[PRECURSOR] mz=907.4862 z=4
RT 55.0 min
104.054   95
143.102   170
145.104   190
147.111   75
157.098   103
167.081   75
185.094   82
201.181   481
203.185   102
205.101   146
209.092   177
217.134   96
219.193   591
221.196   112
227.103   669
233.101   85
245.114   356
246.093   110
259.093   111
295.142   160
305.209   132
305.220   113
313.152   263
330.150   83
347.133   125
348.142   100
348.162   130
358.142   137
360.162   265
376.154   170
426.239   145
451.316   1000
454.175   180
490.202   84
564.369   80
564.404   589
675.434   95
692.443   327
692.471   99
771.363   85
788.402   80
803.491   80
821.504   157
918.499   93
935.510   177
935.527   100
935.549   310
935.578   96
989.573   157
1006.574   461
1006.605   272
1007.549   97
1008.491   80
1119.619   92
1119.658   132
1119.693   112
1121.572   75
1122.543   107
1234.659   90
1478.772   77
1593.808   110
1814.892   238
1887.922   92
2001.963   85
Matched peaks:
m/z 451.316: y(1)
m/z 564.404: y(2)
m/z 692.471: y(3)
m/z 821.504: y(4)
m/z 935.549: y(5)
m/z 1006.574: y(6)
m/z 1119.658: y(7)
m/z 245.114: b(2)
m/z 376.154: b(3)
m/z 490.202: b(4)
m/z 675.434: y(3)-NH3
m/z 803.491: y(4)-H2O
m/z 989.573: y(6)-NH3
m/z 227.103: b(2)-H2O
m/z 358.142: b(3)-H2O
m/z 348.162: a(3)
m/z 157.098: int PS-CO
m/z 167.081: int PS-H2O
m/z 185.094: int PS
m/z 246.093: int MN
m/z 295.142: int PSQ-H2O
m/z 313.152: int PSQ
m/z 426.239: int PSQL
m/z 104.054: immonium M
Putative peptide: (+42.01)-TTMNPFDLLK(+304.21)DDTEDPSQLIANEQLK(+304.21) 90%
Modifications: acetylation on the N-terminus, an iTRAQ 8-plex tag on K10 and an iTRAQ 8-plex tag on K26 | Monoisotopic mass: 3625.8647 Da | Error: +14.1 ppm | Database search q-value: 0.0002 | Observed mass: 3625.916 Da

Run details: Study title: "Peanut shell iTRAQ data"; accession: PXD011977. The sample material stems from Arachis hypogaea. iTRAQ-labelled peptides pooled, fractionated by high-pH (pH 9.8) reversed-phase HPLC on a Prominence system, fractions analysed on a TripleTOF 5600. Recorded for this sample: run type: fraction series; material: shell; extract: high-pH reversed-phase peptide fraction; itraq channels: mixed treatment conditions. The peptides result from digestion with trypsin. The instrument used was TripleTOF 5600.